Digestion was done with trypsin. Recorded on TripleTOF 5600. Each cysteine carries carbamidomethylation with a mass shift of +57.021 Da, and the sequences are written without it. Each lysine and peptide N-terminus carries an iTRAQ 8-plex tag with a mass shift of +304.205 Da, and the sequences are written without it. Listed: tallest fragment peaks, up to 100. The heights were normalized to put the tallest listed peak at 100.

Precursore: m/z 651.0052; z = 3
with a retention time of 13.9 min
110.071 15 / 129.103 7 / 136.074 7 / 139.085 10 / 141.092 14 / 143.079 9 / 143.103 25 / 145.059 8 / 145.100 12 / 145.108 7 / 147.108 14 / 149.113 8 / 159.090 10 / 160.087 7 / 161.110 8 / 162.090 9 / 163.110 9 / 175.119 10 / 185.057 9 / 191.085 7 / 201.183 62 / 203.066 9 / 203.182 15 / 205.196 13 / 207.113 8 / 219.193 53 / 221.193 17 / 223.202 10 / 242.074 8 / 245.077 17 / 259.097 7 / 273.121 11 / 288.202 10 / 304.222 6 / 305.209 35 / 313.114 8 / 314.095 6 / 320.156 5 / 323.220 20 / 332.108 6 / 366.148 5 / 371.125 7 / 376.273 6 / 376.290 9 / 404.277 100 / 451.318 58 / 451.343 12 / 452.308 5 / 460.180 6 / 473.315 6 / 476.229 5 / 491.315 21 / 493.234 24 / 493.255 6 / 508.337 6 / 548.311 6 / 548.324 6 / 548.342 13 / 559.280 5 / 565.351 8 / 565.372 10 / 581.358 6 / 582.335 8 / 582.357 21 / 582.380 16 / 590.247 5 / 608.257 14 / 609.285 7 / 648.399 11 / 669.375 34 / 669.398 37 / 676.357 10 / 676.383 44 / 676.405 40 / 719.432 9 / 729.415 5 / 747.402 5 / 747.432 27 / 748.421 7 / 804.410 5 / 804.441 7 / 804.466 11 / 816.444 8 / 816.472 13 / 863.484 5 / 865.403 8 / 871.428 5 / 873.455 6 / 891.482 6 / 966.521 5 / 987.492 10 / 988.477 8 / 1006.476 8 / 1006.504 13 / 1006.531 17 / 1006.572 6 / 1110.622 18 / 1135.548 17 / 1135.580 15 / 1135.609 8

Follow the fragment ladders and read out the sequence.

For the precursor at m/z 651.0052 in charge state 3+, the neutral mass is 1949.994 Da.

y series, read from the C-terminus, beginning at water plus a proton (19.018):
y1 451.318: +432.300 = K(+304.21)
y2 582.357: +131.039 = M
y3 669.398: +87.041 = S
y4 816.472: +147.074 = F
Whole peptide (MH+) minus the last y ion: 1134.53 = a gap of unknown composition

Series: b; read from: N-terminus; start: a proton (1.007):
b1 404.277: +403.270 = V with the terminal +304.21
b2 491.315: +87.038 = S
b3 548.342: +57.027 = G
b4 676.383: +128.041 = Q
b5 747.432: +71.049 = A
b6 804.441: +57.009 = G
b7 891.482: +87.041 = S
b8 1006.504: +115.022 = D
b9 1135.548: +129.044 = E

We match the spectrum to VSGQAGSDEFSMK, calculated mass 1949.998 Da.

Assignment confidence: high
Interpreted peaks: b1 at 404.277 | y1 at 451.318 | b4 at 676.383 | y3 at 669.398 | b5 at 747.432 | b2 at 491.315 | y2 at 582.357 | b9 at 1135.548 | b8 at 1006.504 | y4 at 816.472 | b3 at 548.342 | a4 at 648.399 | int SGQ at 273.121 | a1 at 376.290 | a5 at 719.432 | b6 at 804.441 | b7 at 891.482 | int SDE at 332.108 | int SDE-H2O at 314.095 | b5-H2O at 729.415 | a7 at 863.484 | int FSM at 366.148